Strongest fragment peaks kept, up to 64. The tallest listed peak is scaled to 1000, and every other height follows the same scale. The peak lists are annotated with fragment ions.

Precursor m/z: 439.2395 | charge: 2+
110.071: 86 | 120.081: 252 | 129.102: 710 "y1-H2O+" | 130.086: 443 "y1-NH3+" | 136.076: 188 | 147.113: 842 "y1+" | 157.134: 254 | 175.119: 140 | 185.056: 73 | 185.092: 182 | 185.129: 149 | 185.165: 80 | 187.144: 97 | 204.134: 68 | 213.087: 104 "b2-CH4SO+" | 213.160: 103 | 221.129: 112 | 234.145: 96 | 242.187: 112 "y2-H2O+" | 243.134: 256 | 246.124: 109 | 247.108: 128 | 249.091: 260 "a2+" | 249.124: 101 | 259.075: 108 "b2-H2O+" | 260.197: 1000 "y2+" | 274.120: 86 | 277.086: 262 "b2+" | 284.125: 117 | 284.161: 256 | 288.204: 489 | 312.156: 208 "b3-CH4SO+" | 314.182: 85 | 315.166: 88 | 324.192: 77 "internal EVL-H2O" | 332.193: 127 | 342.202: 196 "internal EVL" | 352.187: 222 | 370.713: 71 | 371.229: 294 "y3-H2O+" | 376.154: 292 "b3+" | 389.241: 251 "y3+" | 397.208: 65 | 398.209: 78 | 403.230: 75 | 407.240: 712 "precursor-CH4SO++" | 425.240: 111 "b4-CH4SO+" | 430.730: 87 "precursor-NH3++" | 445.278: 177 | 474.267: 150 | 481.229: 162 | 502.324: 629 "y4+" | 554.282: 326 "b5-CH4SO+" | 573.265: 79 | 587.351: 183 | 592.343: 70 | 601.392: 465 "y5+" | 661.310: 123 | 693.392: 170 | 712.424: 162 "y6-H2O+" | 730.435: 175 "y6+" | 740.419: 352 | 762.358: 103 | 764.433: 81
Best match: M[Oxidation]EVLELK
How sure: 0.99
Modifications: oxidation on M1; Molecular formula: C38H68N8O13S; Error: +2.0 ppm; Share of listed intensity explained: 57%; Taxon: Dehalobacter restrictus
Likely interfering peptide: LATFIQGK, charge 2, m/z 439.26; its peaks: b2+ 185.129, y2+ 204.134, y3+ 332.193, y4+ 445.278, y5+ 592.343, y6+ 693.392, y7+ 764.433

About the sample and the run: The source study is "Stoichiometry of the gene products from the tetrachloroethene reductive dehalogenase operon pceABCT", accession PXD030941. The sample material stems from Dehalobacter restrictus. enzyme=trypsin. MS/MS on Orbitrap Exploris 480, fragmentation by HCD.